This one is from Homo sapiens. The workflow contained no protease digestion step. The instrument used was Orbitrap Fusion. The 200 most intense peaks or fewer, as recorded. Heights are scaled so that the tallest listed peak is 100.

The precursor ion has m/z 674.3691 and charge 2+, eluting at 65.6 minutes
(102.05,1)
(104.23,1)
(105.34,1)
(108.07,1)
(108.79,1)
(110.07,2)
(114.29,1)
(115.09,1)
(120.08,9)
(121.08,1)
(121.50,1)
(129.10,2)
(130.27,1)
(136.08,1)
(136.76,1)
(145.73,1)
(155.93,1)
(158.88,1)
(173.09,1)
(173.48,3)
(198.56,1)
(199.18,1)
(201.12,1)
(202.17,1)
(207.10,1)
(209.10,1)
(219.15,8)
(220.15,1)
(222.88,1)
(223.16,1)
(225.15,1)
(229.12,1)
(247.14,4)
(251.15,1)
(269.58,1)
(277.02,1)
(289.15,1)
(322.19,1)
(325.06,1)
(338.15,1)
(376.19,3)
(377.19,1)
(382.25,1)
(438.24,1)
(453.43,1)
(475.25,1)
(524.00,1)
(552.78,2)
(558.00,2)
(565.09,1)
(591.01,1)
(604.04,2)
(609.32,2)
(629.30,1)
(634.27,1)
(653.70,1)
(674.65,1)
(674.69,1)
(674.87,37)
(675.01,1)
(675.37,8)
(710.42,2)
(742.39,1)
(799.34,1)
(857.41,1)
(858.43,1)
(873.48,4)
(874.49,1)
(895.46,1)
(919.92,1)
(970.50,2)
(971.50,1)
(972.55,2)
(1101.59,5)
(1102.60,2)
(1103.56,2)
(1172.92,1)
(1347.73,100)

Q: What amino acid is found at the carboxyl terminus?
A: Leucine or isoleucine, symbol L/I.

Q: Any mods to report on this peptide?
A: No.

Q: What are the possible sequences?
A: FVEVYKEAHLL (secure)

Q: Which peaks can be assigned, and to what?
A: 1347.73 = precursor, 120.08 = imm. F, 219.15 = a2, 1101.59 = y9, 247.14 = b2, 873.48 = y7, 376.19 = b3, 110.07 = imm. H, 972.55 = y8, 1103.56 = b9, 1102.60 = y9 iso1, 710.42 = y6, 136.08 = imm. Y, 475.25 = b4, 895.46 = b7, 382.25 = y3, 338.15 = int(EAH), 874.49 = y7 iso1, 322.19 = int(AHL), 102.05 = imm. E, 121.08 = imm. F iso1, 377.19 = b3 iso1, 220.15 = a2 iso1

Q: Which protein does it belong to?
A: G2 and S phase-expressed protein 1 (GTSE1, Q9NYZ3), residues 98 to 108.